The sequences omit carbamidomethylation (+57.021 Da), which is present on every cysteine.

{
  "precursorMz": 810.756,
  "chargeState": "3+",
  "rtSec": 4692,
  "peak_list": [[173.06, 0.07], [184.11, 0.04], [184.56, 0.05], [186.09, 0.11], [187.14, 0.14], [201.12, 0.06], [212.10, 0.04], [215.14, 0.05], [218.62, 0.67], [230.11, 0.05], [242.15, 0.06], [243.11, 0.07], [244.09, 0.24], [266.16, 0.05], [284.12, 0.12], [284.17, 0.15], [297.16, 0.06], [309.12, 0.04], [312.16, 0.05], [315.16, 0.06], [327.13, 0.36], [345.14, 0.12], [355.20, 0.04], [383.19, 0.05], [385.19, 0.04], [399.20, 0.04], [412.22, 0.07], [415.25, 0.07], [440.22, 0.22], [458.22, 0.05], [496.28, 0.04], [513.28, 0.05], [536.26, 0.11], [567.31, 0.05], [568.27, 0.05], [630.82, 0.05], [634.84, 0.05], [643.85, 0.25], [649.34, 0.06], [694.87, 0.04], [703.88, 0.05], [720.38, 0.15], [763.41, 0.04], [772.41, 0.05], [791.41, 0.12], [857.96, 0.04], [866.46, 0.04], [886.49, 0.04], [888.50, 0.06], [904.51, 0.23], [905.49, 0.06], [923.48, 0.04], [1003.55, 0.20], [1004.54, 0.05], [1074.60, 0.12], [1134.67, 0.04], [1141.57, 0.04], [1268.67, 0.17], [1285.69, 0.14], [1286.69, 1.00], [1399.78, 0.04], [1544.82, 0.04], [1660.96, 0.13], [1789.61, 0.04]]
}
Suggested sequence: DGATLQMGIGSIPDAVLAALHN[+0.9840]HK
Certainty: very high, 99%
Mods: deamidation on N22 | Elemental formula: C105H172N30O34S | Theoretical neutral mass: 2429.2373 Da | Explained intensity: 65% | Cleavages seen: 15 of 23 | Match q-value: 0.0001 | Protein match: GM14349p (anon-WO0153538.36, Q9VAC1) | Location: 248-271 | Taxon: Drosophila melanogaster | Residues the ladder does not order: D1-G2, Q6-I9, G10-S11, P13-D14, A15-V16, H23-K24
Explained peaks: 173.06 b2; 187.14 internal-TL-CO; 201.12 internal-SI; 212.10 internal-GAT-H2O; 215.14 internal-TL; 230.11 internal-GAT; 242.15 internal-LQ; 244.09 b3; 266.16 y2-H2O; 284.12 internal-PDA; 284.17 y2; 315.16 internal-GIGS; 327.13 b4-H2O; 345.14 b4; 355.20 internal-GSIP; 383.19 internal-PDAV; 399.20 y3; 440.22 b5-H2O; 458.22 b5; 496.28 internal-PDAVL; 536.26 y4; 567.31 internal-PDAVLA; 568.27 b6-H2O; 634.84 y12-H2O 2+; 643.85 y12 2+; 649.34 y5; 720.38 y6; 763.41 y15-H2O 2+; 772.41 y15 2+; 791.41 y7; 904.51 y8; 1074.60 y10; 1268.67 y12-H2O; 1286.69 y12; 1399.78 y13

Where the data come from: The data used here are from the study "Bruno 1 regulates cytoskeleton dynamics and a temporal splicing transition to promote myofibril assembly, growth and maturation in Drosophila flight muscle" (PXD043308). The sample was taken from Drosophila melanogaster. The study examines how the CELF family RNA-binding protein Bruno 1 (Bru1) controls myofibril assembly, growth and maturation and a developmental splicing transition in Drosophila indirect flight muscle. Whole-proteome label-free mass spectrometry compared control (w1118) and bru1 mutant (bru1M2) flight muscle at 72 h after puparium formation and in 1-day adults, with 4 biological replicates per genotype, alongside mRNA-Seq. Conditions of this sample: material: flight muscle. The protease used was trypsin. Spectra were recorded on Q Exactive HF using HCD fragmentation.